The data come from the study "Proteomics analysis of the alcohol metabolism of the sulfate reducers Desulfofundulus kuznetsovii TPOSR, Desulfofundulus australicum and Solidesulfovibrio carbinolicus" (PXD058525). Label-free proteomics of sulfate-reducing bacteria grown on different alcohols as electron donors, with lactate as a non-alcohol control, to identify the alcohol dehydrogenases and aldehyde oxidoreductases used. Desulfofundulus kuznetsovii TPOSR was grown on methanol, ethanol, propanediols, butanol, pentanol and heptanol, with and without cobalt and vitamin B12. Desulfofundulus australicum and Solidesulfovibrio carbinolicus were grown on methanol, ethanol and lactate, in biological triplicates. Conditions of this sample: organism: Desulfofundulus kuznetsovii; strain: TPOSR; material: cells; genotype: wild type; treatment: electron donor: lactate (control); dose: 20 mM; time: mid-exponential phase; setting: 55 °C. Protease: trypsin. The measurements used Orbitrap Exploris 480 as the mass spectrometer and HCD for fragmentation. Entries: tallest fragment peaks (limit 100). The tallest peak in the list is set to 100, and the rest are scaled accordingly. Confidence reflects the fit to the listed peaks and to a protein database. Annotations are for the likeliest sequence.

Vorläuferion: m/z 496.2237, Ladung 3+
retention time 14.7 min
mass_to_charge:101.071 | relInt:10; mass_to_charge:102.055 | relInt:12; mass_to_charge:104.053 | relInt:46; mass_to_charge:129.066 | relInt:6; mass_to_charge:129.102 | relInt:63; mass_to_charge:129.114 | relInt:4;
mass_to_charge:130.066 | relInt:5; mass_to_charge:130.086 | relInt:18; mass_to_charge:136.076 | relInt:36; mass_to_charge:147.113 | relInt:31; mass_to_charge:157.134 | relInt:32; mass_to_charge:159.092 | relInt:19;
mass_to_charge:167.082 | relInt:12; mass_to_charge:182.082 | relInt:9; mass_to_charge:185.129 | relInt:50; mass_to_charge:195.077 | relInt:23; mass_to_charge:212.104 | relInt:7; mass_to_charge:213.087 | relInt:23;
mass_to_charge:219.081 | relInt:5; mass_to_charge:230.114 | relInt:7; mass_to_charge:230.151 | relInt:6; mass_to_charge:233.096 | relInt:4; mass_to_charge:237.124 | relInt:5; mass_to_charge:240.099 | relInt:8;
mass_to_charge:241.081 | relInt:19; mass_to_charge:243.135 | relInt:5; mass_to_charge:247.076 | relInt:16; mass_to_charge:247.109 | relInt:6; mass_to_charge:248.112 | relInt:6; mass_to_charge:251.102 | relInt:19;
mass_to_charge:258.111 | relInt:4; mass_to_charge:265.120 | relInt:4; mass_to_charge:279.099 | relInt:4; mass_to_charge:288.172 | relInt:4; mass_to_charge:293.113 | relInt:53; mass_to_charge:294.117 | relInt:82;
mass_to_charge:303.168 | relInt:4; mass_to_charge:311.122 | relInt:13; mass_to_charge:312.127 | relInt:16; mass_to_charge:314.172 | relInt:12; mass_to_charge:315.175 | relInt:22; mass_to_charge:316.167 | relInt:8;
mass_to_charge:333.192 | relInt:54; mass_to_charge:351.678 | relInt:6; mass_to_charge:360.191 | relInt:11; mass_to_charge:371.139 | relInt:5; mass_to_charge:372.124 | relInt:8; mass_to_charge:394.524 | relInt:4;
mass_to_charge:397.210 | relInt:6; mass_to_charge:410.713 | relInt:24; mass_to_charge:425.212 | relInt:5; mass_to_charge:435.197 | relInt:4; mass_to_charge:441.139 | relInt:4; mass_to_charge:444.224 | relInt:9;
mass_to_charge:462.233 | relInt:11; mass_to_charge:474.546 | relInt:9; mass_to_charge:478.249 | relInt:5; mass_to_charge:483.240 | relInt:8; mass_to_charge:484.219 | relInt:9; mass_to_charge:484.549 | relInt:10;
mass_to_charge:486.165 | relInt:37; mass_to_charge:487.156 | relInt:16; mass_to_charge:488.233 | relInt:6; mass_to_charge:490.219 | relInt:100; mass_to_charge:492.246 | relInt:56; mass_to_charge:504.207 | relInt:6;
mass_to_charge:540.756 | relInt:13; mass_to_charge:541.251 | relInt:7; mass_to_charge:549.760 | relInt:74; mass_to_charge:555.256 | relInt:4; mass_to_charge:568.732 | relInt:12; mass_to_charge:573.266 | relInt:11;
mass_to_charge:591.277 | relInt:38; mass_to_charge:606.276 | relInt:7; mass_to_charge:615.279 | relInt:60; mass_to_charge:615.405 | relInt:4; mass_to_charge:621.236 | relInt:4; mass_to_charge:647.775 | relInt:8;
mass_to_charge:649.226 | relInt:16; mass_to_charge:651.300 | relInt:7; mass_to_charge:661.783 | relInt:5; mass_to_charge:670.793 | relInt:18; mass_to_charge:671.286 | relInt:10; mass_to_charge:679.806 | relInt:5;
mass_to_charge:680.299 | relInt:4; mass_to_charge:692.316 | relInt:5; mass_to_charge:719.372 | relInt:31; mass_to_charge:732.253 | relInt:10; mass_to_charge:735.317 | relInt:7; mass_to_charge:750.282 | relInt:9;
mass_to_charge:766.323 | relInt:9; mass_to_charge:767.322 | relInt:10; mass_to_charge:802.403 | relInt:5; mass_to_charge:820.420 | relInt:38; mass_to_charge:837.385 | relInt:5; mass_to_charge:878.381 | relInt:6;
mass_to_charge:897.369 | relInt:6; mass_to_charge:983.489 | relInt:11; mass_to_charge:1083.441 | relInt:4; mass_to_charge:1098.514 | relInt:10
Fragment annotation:
ion	m/z
y1	147.113
y2	333.192
y3	462.233
y4	591.277
y5	719.372
y5²⁺	360.191
y6	820.420
y6²⁺	410.713
y7	983.489
y7²⁺	492.246
y8	1098.514
y8²⁺	549.760
y9²⁺	615.279
y10²⁺	679.806
b2	258.111
y1-H2O	129.102
y1-NH3	130.086
y2-NH3	316.167
y3-H2O	444.224
y4-H2O	573.266
y5-NH3²⁺	351.678
y6-H2O	802.403
y7-H2O²⁺	483.240
y8-H2O²⁺	540.756
y8-NH3²⁺	541.251
y9-H2O²⁺	606.276
y10-H2O²⁺	670.793
y10-NH3²⁺	671.286
b2-H2O	240.099
b2-NH3	241.081
b3-H2O	371.139
b3-NH3	372.124
b4-H2O	486.165
b5-H2O	649.226
b6-H2O	750.282
b8-H2O²⁺	504.207
b9-H2O²⁺	568.732
a1	101.071
a2	230.114
parent-H2O³⁺	490.219
internal MD-CO	219.081
internal TK	230.151
internal YT-CO	237.124
internal MD	247.076
internal YT-H2O	247.109
internal DY-CO	251.102
internal YT	265.120
internal DY	279.099
internal TKEE	488.233
imm E	102.055
imm M	104.053
imm Y	136.076
imm W	159.092
Rank 1: QEMDYTKEEWK
Confidence: 99%
Mods: none; Calculated mass: 1485.6446 Da; Explained intensity: 65%; Precursor neutral mass: 1485.649 Da; Order taken from the database: none